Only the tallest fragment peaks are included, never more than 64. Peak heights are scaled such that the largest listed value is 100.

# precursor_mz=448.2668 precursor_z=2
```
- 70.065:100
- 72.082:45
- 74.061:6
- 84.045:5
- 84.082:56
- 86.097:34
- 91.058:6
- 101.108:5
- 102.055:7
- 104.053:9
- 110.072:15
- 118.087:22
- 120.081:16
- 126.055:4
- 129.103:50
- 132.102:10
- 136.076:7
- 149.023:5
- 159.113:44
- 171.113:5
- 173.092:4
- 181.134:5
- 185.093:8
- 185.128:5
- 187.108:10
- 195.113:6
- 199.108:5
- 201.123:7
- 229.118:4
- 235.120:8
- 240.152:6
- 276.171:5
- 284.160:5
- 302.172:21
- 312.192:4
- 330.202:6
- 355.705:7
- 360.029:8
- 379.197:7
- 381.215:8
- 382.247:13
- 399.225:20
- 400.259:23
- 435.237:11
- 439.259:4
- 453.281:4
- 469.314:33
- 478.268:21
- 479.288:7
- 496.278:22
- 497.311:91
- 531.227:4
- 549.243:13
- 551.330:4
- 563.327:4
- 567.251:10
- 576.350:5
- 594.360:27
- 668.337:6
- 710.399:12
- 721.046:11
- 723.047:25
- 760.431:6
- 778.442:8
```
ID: KVATPPPSV - 0.70; or KALSPPPSV - 0.25
Measured neutral mass: 894.519 Da
Fragment annotation, assuming the first: imm P 70.065 | imm V 72.082 | imm T 74.061 | imm K-NH3 84.082 | a1 101.108 | y1 118.087 | internal VA 171.113 | internal AT 173.092 | internal PS 185.093 | y2-H2O 187.108 | internal PP 195.113 | internal TP 199.108 | b5-H2O 2+ 240.152 | y3-H2O 284.160 | y3 302.172 | internal PPPS 379.197 | y4-H2O 381.215 | b4-H2O 382.247 | y4 399.225 | b4 400.259 | prec-H2O 2+ 439.259 | a5 469.314 | y5-H2O 478.268 | y5 496.278 | b5 497.311 | b6-H2O 576.350 | b6 594.360 | b8-H2O 760.431 | b8 778.442

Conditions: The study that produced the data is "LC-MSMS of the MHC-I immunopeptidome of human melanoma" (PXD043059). organism=Homo sapiens. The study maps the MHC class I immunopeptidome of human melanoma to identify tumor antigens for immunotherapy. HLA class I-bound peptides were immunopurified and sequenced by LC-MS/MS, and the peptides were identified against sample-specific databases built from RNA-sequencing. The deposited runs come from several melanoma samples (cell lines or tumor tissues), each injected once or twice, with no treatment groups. The sample: extract: MHC class I immunoprecipitated peptides. The peptides were not produced by a protease digestion step. Data acquired on orbitrap.